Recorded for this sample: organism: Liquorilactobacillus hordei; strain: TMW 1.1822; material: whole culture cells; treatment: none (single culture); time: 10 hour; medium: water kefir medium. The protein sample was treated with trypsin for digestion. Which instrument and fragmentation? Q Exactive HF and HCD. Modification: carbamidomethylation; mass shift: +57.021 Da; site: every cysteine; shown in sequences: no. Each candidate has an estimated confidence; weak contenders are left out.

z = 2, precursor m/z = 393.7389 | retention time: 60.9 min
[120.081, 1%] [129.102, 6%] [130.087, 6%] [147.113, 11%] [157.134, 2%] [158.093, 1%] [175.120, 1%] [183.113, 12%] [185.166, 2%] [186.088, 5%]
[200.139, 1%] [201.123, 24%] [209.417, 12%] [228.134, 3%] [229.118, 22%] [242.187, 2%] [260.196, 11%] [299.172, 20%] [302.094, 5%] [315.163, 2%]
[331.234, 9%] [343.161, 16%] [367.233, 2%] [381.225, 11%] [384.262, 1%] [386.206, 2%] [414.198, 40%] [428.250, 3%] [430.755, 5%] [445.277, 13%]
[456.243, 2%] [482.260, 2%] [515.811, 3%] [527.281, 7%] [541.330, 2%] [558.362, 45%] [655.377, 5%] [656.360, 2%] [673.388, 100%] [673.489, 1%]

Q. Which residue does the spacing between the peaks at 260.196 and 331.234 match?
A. A difference of 71.038 is observed; it matches alanine (A), residue mass 71.037.

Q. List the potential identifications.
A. IDLNAIK (prob. 0.99)

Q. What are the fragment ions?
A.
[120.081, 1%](n/a) [129.102, 6%](y1-18) [130.087, 6%](y1-17) [147.113, 11%](y1) [157.134, 2%](n/a) [158.093, 1%](int(NA-28)) [175.120, 1%](n/a) [183.113, 12%](n/a) [185.166, 2%](n/a) [186.088, 5%](int(NA))
[200.139, 1%](int(LN-28)) [201.123, 24%](a2) [209.417, 12%](n/a) [228.134, 3%](int(LN)) [229.118, 22%](b2) [242.187, 2%](y2-18) [260.196, 11%](y2) [299.172, 20%](int(LNA)) [302.094, 5%](n/a) [315.163, 2%](n/a)
[331.234, 9%](y3) [343.161, 16%](int(DLN)) [367.233, 2%](n/a) [381.225, 11%](n/a) [384.262, 1%](n/a) [386.206, 2%](n/a) [414.198, 40%](int(DLNA)) [428.250, 3%](y4-17) [430.755, 5%](n/a) [445.277, 13%](y4)
[456.243, 2%](b4) [482.260, 2%](n/a) [515.811, 3%](n/a) [527.281, 7%](b5) [541.330, 2%](y5-17) [558.362, 45%](y5) [655.377, 5%](y6-18) [656.360, 2%](y6-17) [673.388, 100%](y6) [673.489, 1%](n/a)

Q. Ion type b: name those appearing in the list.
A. b2, b4 and b5.

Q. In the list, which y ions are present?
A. y1, y2, y3, y4, y5 and y6.

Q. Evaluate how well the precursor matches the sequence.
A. Theoretical m/z 393.7396; mass error -1.8 ppm.